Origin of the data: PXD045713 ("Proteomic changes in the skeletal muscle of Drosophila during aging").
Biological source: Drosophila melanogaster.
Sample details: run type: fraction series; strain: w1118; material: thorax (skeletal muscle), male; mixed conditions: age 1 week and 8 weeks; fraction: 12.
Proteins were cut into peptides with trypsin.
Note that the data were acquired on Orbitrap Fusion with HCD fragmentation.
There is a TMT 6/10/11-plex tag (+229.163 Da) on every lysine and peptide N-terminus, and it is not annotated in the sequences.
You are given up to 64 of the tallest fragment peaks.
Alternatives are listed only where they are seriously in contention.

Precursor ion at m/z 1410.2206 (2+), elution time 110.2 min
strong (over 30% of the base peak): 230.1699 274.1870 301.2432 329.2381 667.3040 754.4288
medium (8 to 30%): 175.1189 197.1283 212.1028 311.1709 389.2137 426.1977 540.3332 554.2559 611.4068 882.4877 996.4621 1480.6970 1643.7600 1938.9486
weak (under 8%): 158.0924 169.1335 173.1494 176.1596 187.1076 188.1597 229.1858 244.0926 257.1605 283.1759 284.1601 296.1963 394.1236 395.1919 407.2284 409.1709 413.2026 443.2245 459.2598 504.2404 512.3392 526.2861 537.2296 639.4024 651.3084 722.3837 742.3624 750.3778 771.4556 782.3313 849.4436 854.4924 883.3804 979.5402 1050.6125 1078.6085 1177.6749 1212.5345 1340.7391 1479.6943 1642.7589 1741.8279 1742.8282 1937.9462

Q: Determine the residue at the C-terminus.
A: The residue is arginine (R).

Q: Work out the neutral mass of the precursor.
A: 2818.427 Da, from (m/z − 1.00728) × 2.

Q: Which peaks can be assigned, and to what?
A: y1 +R 175.1189, y2 +V 274.1870, y3 +D 389.2137, y4 +D 504.2404, y5 +Y 667.3040, y6 +D 782.3313, y7 +T 883.3804, y8 +L 996.4621, y10 +SE 1212.5345, y13 +APV 1479.6943, y14 +Y 1642.7589, y15 +V 1741.8279, y17 +PV 1937.9462, b1 +V 329.2381, b3 +PN 540.3332, b4 +V 639.4024, b5 +D 754.4288, b6 +Q 882.4877, b7 +P 979.5402, b8 +V 1078.6085, b9 +V 1177.6749, b10 +Y 1340.7391, y1-NH3 158.0924, y2-NH3 257.1605, a1 301.2432, a3 512.3392, a4 611.4068, a6 854.4924, a8 1050.6125, int. PV-CO 169.1335, int. VS 187.1076, int. PV 197.1283, int. PN 212.1028, int. DQ 244.0926, int. PVS 284.1601, int. PVV 296.1963, int. PNV 311.1709, int. DYD 394.1236, int. PVSE 413.2026, int. PNVD 426.1977, int. PVVY 459.2598, int. PVSEL 526.2861, int. PNVDQ 554.2559, int. PNVDQP 651.3084, tag ion 230.1699, y13 M+1 1480.6970, y14 M+1 1643.7600, y15 M+1 1742.8282, y17 M+1 1938.9486

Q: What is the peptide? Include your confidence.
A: VPNVDQPVVYAPVSELTDYDDVR (prob. 99%)

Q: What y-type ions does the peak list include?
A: y1, y2, y3, y4, y5, y6, y7, y8, y10, y13, y14, y15 and y17.

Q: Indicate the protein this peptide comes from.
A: Dipeptidase B, isoform A (Dip-B, Q9VFQ9), residues 60 to 82.

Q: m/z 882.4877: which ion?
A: Ion: b6. m/z: 882.4877. Corresponds to the first 6 residues (VPNVDQ), charge 1+.